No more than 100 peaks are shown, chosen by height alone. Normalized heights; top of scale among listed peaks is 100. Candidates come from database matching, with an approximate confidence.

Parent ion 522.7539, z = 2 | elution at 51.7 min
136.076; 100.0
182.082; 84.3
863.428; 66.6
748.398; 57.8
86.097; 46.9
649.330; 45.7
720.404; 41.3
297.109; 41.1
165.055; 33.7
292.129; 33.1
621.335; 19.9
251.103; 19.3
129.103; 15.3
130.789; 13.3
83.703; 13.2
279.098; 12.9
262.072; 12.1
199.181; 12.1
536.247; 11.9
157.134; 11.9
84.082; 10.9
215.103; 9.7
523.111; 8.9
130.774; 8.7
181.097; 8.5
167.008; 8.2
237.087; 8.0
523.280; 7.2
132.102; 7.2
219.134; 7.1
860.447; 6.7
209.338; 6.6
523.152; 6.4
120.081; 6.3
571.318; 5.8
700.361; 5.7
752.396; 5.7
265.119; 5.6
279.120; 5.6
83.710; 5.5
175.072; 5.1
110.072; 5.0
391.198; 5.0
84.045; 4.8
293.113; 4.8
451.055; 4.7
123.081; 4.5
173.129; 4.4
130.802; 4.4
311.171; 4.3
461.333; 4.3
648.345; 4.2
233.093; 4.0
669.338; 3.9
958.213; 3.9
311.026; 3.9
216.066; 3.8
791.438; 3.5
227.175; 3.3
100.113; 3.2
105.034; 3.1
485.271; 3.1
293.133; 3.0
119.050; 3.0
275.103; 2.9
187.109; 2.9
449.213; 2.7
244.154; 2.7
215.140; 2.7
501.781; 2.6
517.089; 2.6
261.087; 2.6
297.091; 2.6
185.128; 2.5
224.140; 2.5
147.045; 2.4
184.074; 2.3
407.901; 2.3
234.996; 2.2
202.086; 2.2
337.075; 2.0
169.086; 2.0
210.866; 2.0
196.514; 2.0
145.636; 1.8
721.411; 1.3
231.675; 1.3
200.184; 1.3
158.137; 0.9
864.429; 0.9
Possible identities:
1. YERSIVDY (0.99)
Precursor error: +0.8 ppm
Share of listed intensity explained: 58%
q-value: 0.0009
From protein: Alpha-actinin-4 (ACTN4, O43707)
Protein's organism: Homo sapiens
Peak labels: imm E-H2O (84.05); imm L/I (86.10); imm Y (136.08); y1 (182.08); VD-CO internal (187.11); VD internal (215.10); a2 (265.12); b2-H2O (275.10); y2-H2O (279.10); b2 (293.11); y2 (297.11); b3 (449.21); b4 (536.25); a5 (621.34); b5 (649.33); a6 (720.40); a6 iso1 (721.41); b6 (748.40); y6 (752.40); b7 (863.43); b7 iso1 (864.43)

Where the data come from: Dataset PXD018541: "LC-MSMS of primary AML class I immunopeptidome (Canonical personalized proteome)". This one is from Homo sapiens. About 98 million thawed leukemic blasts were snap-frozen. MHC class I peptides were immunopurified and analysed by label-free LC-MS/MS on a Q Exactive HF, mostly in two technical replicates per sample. Conditions of this sample: material: leukemic blasts; clinical group: acute myeloid leukemia; extract: MHC class I peptides. Measurement was carried out with no protease digestion. Run on Q Exactive HF.